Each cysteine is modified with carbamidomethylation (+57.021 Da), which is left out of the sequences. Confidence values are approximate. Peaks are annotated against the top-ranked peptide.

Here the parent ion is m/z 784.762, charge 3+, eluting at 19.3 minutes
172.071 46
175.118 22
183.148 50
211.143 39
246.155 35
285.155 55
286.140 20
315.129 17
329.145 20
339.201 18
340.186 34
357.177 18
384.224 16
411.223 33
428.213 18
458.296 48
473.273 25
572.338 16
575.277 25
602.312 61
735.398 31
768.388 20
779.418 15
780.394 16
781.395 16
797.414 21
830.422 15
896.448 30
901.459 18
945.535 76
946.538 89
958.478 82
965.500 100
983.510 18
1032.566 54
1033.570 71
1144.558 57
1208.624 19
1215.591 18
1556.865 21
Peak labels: y4+ (458.296), y5+ +N (572.338), y6+ +Y (735.398), y8+ +PL (945.535), y8++ (473.273), y9+ +S (1032.566), b2+ +GN (172.071), b3+ +L (285.155), b4+ +V (384.224), b8+ (797.414), b8-NH3+ (780.394), int(AEN) (315.129), int(PLE) (340.186), int(PLEA) (411.223), b8-NH3+ iso1 (781.395), y8+ iso1 (946.538)
Sequence: GNLVAENVPLEAISPLYNPTIK [good]
Mods: none
Molecular formula: C107H174N26O33
Monoisotopic mass: 2351.2737 Da
Explained intensity: 42%
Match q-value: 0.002
Observed mass: 2351.264 Da

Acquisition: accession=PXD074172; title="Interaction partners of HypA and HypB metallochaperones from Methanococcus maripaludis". In terms of species, the sample is from Methanococcus maripaludis. The study identifies proteins that interact with the nickel metallochaperones HypA and HypB in the methanogen Methanococcus maripaludis. Strep-tagged HypA or HypB was overexpressed in M. maripaludis and affinity purified, and co-purifying proteins were identified by LC-MS/MS. Conditions of this sample: material: Strep-Tactin affinity-purified protein complexes. Cleavage enzyme: trypsin. MS instrument: Orbitrap Fusion Lumos.